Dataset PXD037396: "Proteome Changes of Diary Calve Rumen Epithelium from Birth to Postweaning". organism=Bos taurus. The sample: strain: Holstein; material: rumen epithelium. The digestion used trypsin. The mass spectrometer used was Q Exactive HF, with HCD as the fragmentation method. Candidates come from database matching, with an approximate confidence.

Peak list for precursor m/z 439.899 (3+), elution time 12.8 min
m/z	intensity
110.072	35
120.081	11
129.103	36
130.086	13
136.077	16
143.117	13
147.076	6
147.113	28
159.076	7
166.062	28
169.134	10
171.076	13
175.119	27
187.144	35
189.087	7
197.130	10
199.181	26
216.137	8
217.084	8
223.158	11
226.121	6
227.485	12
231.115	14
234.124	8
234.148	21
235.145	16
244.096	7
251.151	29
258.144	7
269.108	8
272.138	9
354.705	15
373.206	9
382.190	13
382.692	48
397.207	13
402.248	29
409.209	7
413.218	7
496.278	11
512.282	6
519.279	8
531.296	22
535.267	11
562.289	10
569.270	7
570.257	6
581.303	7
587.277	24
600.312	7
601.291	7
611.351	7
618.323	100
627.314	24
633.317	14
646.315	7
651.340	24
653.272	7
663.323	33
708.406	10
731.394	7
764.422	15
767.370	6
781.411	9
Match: NTKNEISELNR (prob. 99%)
Formula: C53H92N18O21 | Explained intensity: 24% | Bond coverage: 5 of 10 | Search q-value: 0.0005 | Source protein: KRT4 protein (KRT4, A4IFP2) | Protein positions: 360-370 | Observed mass: 1316.675 Da | Order taken from the database: N1-E5, L9-N10
Matched peaks: 175.119 [y(1)], 272.138 [y(2)-NH3], 402.248 [y(3)], 531.296 [y(4)], 569.270 [b(5)-H2O], 570.257 [b(5)-NH3], 587.277 [b(5)], 600.312 [y(5)-H2O], 601.291 [y(5)-NH3], 618.323 [y(5)], 731.394 [y(6)]
Further peaks fit a co-eluting peptide: IHMVYSK (2+, m/z 439.24): 147.113 [y(1)], 251.151 [b(2)], 382.190 [b(3)], 397.207 [y(3)], 496.278 [y(4)], 627.314 [y(5)]